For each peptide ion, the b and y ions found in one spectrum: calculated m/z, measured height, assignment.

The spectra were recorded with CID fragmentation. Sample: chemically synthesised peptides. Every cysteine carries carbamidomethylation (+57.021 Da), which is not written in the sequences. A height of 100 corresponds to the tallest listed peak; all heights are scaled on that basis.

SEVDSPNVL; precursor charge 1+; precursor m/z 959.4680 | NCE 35
  442.266 | 32 <y4>
  518.209 | 2 <b5>
  529.298 | 6 <y5>
  644.325 | 4 <y6>
  729.305 | 6 <b7>
  743.393 | 6 <y7>
  828.373 | 100 <b8>

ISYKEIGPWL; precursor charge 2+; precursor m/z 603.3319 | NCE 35
  201.123 | 12 <b2>
  318.181 | 11 <y2>
  364.187 | 2 <b3>
  415.234 | 31 <y3>
  444.745 | 10 <b8++>
  472.255 | 90 <y4>
  492.282 | 10 <b4>
  503.274 | 15 <y8++>
  537.785 | 81 <b9++>
  546.790 | 9 <y9++>
  585.340 | 36 <y5>
  621.324 | 9 <b5>
  714.382 | 9 <y6>
  734.408 | 100 <b6>
  791.430 | 34 <b7>
  842.477 | 23 <y7>
  888.483 | 9 <b8>
  1005.540 | 56 <y8>
  1074.562 | 10 <b9>
  1092.572 | 18 <y9>

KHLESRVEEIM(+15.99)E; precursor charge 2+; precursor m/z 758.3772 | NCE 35
  266.161 | 2 <b2>
  295.096 | 6 <y2>
  379.245 | 1 <b3>
  408.180 | 4 <y3>
  490.270 | 2 <b8++>
  508.288 | 2 <b4>
  554.791 | 3 <b9++>
  611.333 | 16 <b10++>
  684.851 | 41 <b11++>
  694.330 | 100 <y11++>
  751.421 | 1 <b6>
  850.489 | 2 <b7>
  921.435 | 1 <y7>
  979.532 | 8 <b8>
  1008.467 | 11 <y8>
  1108.575 | 7 <b9>
  1137.509 | 10 <y9>
  1221.659 | 11 <b10>
  1250.593 | 16 <y10>
  1387.652 | 3 <y11>

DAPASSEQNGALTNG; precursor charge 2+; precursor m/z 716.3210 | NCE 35
  284.124 | 7 <b3>
  291.130 | 14 <y3>
  355.161 | 32 <b4>
  404.214 | 16 <y4>
  442.193 | 20 <b5>
  475.251 | 7 <y5>
  529.225 | 11 <b6>
  532.273 | 11 <y6>
  646.315 | 23 <y7>
  658.268 | 100 <b7>
  774.374 | 9 <y8>
  786.326 | 27 <b8>
  900.369 | 16 <b9>
  903.417 | 11 <y9>
  957.391 | 5 <b10>
  990.449 | 16 <y10>
  1028.428 | 34 <b11>
  1077.481 | 16 <y11>
  1141.512 | 30 <b12>
  1242.560 | 18 <b13>